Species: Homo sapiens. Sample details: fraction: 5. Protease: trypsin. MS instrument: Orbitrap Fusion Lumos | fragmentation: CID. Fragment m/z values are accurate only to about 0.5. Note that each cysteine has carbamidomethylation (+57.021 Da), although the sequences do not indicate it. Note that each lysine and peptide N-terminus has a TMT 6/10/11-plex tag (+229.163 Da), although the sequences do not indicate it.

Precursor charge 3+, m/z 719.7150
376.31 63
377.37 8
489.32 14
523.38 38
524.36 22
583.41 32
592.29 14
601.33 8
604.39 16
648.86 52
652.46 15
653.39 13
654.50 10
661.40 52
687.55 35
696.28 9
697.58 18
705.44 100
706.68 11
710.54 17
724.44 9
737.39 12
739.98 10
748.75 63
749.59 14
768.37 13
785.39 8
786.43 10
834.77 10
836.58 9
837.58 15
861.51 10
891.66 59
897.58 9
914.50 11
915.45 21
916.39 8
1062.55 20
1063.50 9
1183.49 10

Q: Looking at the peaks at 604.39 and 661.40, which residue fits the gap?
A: The separation is 57.01, consistent with glycine (G) at residue mass 57.02.

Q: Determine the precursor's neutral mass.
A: Using (m/z − 1.00728) × 3, the mass is 2156.123 Da.

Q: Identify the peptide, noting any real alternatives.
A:
1. EM[+15.9949]ACPYSVLISGDIK, probability 99%

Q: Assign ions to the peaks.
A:
376.31 → y1
489.32 → y2
604.39 → y3
661.40 → y4
861.51 → y6
737.39 → b4
1183.49 → b8
592.29 → b8(2+)
648.86 → b9(2+)
705.44 → b10(2+)
748.75 → b11(2+)
834.77 → b13(2+)
891.66 → b14(2+)
583.41 → b8-18(2+)
739.98 → b11-18(2+)
768.37 → b12-18(2+)
377.37 → y1 iso1

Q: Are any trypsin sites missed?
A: It has none.

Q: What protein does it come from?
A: Protein FAM98B (FAM98B, Q52LJ0), residues 90 to 104.

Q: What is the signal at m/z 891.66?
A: m/z 891.66: b14(2+), the first 14 residues (EMACPYSVLISGDI), charge 2+.

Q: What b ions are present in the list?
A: b4, b8, b9, b10, b11, b13 and b14.